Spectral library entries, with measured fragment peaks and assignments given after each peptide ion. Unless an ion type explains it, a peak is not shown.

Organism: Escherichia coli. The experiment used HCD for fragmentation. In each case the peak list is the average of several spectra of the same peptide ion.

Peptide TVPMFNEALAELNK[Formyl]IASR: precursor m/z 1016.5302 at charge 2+
173.128/0.23 = a2
175.119/1.00 = y1
183.114/0.18 = b2-H2O
201.124/0.33 = b2
262.151/0.19 = y2
333.188/0.21 = y3
916.462/0.24 = y16²⁺
958.532/0.32 = y8
1029.570/0.50 = y9
1142.645/0.37 = y10
1213.688/0.25 = y11
Estimated confidence: secure

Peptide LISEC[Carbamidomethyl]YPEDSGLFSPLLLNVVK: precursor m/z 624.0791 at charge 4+
227.175/0.24 = b2
246.181/0.10 = y2
324.229/0.09 = PLL internal
342.130/0.29 = PED internal
448.302/0.44 = y8²⁺
459.292/0.23 = y4
486.182/0.08 = PEDSG internal
491.819/0.10 = y9²⁺
572.378/0.21 = y5
599.267/0.19 = PEDSGL internal
650.423/0.11 = PLLLNV internal
685.462/0.32 = y6
798.540/0.20 = y7
864.479/0.08 = y16²⁺
895.599/1.00 = y8
982.630/0.63 = y9
1129.698/0.44 = y10
1130.703/0.54 = y10 13C
Estimated confidence: secure